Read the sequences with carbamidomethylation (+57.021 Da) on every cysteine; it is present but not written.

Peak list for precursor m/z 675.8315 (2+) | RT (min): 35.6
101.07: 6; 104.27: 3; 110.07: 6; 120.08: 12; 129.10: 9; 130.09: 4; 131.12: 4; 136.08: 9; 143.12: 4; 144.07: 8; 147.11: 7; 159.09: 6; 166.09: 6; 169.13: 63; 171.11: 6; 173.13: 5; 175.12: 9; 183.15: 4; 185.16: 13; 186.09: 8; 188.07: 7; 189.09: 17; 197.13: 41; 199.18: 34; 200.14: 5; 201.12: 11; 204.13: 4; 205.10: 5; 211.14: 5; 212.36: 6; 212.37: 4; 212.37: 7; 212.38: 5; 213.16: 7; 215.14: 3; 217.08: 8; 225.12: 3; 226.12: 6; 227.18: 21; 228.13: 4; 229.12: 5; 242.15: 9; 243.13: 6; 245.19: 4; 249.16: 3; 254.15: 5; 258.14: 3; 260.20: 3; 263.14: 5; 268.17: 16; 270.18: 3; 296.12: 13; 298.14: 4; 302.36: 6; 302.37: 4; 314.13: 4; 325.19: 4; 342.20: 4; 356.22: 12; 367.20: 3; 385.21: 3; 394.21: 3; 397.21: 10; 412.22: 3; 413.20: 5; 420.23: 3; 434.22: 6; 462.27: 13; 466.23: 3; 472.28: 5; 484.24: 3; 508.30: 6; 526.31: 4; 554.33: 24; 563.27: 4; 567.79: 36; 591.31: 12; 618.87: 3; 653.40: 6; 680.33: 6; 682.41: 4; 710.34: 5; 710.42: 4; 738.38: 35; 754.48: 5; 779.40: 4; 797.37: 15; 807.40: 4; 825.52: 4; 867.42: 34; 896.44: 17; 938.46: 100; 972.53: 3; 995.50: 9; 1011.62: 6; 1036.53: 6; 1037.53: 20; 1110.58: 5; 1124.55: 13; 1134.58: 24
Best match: DTPVAEFESSIR, high, 99%
Molecular formula: C58H91N15O22; Precursor mass error: +1.6 ppm; Bonds covered: 8 of 11; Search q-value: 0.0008; Precursor neutral mass: 1349.648 Da
Peak identities: y1 = 175.12 | y4 = 462.27 | y5 = 591.31 | y6 = 738.38 | y7 = 867.42 | y8 = 938.46 | y9 = 1037.53 | y10 = 1134.58 | y10^2+ = 567.79 | b2 = 217.08 | b3 = 314.13 | b4 = 413.20 | b5 = 484.24 | b3-18 = 296.12 | b5-18 = 466.23 | a2 = 189.09 | a4 = 385.21 | PVA internal = 268.17 | PVAE internal = 397.21 | imm F = 120.08
Another precursor seems to contribute: LLEVVSFEATDK (2+, m/z 675.86): y1 = 147.11 | b2 = 227.18 | b3 = 356.22 | y4 = 434.22 | y5 = 563.27 | y6 = 710.34 | y7 = 797.37 | y8 = 896.44 | y9 = 995.50 | y10 = 1124.55

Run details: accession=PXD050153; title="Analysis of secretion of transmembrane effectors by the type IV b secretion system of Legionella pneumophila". Sampled organism(s): Legionella pneumophila. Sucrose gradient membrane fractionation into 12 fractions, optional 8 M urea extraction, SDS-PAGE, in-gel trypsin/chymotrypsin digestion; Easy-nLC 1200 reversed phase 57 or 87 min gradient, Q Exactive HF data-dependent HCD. Peptides were produced with trypsin as the protease. Fragmentation technique: HCD.